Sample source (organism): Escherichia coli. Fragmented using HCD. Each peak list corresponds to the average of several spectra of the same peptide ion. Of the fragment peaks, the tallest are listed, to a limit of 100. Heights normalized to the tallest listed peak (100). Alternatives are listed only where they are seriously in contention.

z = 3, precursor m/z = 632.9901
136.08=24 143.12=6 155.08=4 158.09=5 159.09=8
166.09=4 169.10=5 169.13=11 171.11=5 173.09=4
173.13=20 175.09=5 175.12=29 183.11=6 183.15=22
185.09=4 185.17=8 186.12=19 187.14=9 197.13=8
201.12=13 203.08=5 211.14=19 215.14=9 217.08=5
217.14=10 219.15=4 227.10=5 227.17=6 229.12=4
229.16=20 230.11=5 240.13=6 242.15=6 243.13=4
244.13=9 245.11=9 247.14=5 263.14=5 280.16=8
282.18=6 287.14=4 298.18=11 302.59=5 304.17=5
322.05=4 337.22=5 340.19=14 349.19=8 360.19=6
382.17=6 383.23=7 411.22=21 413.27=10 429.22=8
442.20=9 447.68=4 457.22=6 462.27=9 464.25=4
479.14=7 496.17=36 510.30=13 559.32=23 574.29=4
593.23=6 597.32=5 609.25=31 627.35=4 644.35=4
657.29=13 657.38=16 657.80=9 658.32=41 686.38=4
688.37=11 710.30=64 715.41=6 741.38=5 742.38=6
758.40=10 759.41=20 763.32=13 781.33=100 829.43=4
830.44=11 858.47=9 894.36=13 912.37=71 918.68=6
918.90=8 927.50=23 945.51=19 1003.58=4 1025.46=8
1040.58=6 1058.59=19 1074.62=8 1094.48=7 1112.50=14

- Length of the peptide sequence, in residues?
  Residue count: 17.

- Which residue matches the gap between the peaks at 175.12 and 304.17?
  Gap of 129.05 observed, consistent with residue mass 129.04 for glutamate (E).

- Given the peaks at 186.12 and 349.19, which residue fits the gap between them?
  The residue mass of tyrosine (Y) is 163.06, which matches the gap of 163.07.

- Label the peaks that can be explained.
  m/z 136.08: immonium Y
m/z 158.09: y1-17
m/z 169.10: b2-17
m/z 175.12: y1
m/z 186.12: b2
m/z 280.16: b5^2
m/z 287.14: y2-17
m/z 304.17: y2
m/z 340.19: internal PLE
m/z 349.19: b3
m/z 411.22: internal PLEA
m/z 429.22: b4-17
m/z 464.25: b9-18^2
m/z 510.30: internal PLEAV
m/z 559.32: b5
m/z 597.32: internal PLEAVS
m/z 688.37: b6
m/z 742.38: b7-17
m/z 759.41: b7
m/z 858.47: b8
m/z 927.50: b9-18
m/z 945.51: b9
m/z 1040.58: b10-18
m/z 1058.59: b10

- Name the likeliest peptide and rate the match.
  GKYPLEAVSIM(+15.99)ATICER
Estimated probability: 0.99
Competing matches: -

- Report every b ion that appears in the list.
  b2, b3, b5, b6, b7, b8, b9 and b10.